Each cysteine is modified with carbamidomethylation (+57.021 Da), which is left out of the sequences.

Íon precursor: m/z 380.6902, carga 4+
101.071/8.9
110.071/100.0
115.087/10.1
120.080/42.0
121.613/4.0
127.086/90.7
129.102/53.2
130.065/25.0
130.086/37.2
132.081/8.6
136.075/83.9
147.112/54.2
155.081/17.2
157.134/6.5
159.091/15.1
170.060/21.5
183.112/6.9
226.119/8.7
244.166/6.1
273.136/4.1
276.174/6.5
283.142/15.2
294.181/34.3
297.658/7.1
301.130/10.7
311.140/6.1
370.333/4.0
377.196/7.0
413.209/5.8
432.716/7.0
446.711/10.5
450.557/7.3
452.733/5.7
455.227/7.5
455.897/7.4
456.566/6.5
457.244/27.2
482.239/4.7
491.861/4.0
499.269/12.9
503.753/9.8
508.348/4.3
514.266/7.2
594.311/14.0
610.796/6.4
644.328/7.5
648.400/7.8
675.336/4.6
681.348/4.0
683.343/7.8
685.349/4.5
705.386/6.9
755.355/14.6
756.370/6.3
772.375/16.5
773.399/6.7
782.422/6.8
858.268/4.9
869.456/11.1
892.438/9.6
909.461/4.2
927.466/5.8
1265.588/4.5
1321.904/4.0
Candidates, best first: {"GPQVRDWSHYFK": "99%"}
Modifications: none
Formula: C71H98N20O18
Calculated mass: 1518.7368 Da
Source protein: Keratin, type I cytoskeletal 18 (KRT18, P05783)
Location: 120-131
Taxon: Homo sapiens
Measured neutral mass: 1518.732 Da
Peak identities:
mz,ion
101.071,immonium Q
110.071,immonium H
120.080,immonium F
127.086,a2
129.102,y1-H2O
130.086,y1-NH3
136.075,immonium Y
147.112,y1
155.081,b2
159.091,immonium W
226.119,PQ internal
273.136,HY-CO internal
276.174,y2-H2O
283.142,b3
294.181,y2
297.658,y4 2+
301.130,HY internal
311.140,YF internal
413.209,y9 3+
455.897,y10 3+
457.244,y3
594.311,y4
610.796,y9-NH3 2+
681.348,y5
683.343,y10 2+

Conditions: Taxonomy: Homo sapiens. Proteins were proteolysed with trypsin. The spectra were recorded with HCD fragmentation.